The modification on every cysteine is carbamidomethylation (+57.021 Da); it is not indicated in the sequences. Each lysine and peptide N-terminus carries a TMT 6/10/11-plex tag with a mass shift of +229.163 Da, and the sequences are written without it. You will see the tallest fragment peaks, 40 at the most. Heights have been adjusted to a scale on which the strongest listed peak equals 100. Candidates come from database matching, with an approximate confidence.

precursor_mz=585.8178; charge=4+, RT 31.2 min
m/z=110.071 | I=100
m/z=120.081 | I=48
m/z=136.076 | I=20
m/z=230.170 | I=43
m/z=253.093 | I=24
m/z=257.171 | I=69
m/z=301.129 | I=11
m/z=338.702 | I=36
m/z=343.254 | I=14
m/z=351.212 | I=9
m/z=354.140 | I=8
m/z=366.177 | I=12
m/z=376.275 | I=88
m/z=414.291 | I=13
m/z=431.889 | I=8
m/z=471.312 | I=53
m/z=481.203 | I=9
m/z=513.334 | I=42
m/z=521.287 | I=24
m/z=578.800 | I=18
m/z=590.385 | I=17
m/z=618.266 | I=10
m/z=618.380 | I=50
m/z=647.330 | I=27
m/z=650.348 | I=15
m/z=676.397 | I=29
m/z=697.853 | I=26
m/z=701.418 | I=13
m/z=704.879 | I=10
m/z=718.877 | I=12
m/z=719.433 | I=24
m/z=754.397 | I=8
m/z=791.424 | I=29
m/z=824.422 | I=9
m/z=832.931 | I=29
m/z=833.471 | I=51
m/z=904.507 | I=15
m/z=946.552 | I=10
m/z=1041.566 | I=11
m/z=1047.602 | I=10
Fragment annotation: 110.071 (imm. H), 376.275 (y1), 257.171 (y2^2), 471.312 (b3), 833.471 (b6), 618.380 (b4), 120.081 (imm. F), 230.170 (tag ion), 513.334 (y2), 338.702 (y3^2), 791.424 (y4), 832.931 (b13^2), 676.397 (y3), 647.330 (y8^2), 697.853 (y9^2), 719.433 (b5), 521.287 (y6^2), 253.093 (internal HD), 136.076 (imm. Y), 578.800 (y7^2), 590.385 (a4), 650.348 (b10^2), 904.507 (y5), 343.254 (b1), 414.291 (b2), 701.418 (b5-H2O), 366.177 (internal DHL), 718.877 (b11^2), 301.129 (internal YH), 1041.566 (y6), 946.552 (b7), 1047.602 (b8), 824.422 (b13-NH3^2), 481.203 (internal DHLD), 431.889 (y8^3), 354.140 (internal THD), 754.397 (y10^2)
Call: IAGFTNLTHDHLDYHK, very high
Formula: C101[13C]8H164N26[15N]2O29
Explained intensity: 97%
Residues the ladder does not order: none

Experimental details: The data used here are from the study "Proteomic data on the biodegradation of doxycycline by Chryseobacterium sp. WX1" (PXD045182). Origin (species): Chryseobacterium sp. P567. Digest: trypsin. Mass spectrometer Orbitrap Exploris 480, fragmentation HCD.